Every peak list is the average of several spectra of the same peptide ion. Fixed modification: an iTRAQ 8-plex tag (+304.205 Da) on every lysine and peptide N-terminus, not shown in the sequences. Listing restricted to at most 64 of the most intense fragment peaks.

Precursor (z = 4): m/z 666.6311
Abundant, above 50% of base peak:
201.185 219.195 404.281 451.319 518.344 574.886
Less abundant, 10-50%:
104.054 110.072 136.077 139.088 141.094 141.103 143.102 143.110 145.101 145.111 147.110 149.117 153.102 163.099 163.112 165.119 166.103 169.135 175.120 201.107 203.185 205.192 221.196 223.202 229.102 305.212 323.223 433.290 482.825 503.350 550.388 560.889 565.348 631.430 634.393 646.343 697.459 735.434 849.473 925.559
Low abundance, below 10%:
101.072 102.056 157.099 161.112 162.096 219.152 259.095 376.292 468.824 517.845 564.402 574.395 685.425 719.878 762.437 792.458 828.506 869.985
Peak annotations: 451.319: y1+ | 550.388: y2+ | 697.459: y3+ | 828.506: y4+ | 925.559: y5+ | 404.281: b1+ | 503.350: b2+ | 634.393: b3+ | 735.434: b4+ | 792.458: b5+ | 762.437: b9++ | 869.985: b11++ | 376.292: a1+ | 104.054: M immonium | 305.212: tag ion
Match: VVMTGPSKDNTPMFVK
Confidence in the match: very high
Close rivals: none
Formula: C98[13C]21H199N28[15N]3O32S2 | Share of listed intensity explained: 30% | From protein: Glyceraldehyde-3-phosphate dehydrogenase A (gapA, P0A9B2) | Protein positions: 117-132

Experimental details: The origin of the sample is Escherichia coli. These are HCD spectra.